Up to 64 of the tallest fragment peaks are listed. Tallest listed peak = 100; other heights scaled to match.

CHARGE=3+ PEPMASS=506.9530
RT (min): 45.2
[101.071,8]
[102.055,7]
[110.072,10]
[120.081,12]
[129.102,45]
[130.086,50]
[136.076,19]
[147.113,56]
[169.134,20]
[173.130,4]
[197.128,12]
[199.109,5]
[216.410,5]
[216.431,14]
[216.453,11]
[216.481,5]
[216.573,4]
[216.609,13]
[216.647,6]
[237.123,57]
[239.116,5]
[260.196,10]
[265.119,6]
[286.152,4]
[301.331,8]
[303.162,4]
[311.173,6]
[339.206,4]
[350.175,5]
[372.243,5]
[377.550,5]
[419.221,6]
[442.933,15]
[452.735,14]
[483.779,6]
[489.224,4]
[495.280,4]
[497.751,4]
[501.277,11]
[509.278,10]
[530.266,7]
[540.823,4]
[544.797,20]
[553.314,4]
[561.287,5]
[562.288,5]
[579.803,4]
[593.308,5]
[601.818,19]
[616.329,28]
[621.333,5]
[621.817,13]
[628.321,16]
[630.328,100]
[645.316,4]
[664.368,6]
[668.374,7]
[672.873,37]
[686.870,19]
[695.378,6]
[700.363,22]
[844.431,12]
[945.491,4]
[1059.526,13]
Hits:
1) REYRGLELANGIK (0.99)
Monoisotopic mass: 1517.8314 Da
Backbone bonds with an ion: 8 of 12
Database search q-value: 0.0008
Protein: Insulin-degrading enzyme (Ide, Q9JHR7)
Organism: Mus musculus
Fragment ions:
b11(2+) 630.33
y1 147.11
y1-17 130.09
y1-18 129.10
y12-18(2+) 672.87
b9(2+) 544.80
imm. Y 136.08
b10(2+) 601.82
b12(2+) 686.87
b7(2+) 452.74
b11-17(2+) 621.82
precursor-17(3+) 501.28
y2 260.20
b8(2+) 509.28
imm. E 102.06
b10-17(2+) 593.31
b4(2+) 303.16
b5-17 645.32
b2 286.15

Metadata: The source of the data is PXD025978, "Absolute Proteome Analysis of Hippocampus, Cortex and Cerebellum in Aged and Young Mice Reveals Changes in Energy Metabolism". Sampled organism(s): Mus musculus. Label-free total protein approach proteomics comparing young (1 month) and aged (22 month) mouse brains. Hippocampus, frontal cortex and cerebellum from five animals per age group were analysed to assess age-related changes in energy metabolism and neurotransmission proteins. Sample details: strain: C57BL/10J; extract: SDS lysate, MED FASP LysC and trypsin digest. The protease here was trypsin. The measurements used Q Exactive HF as the mass spectrometer and HCD for fragmentation.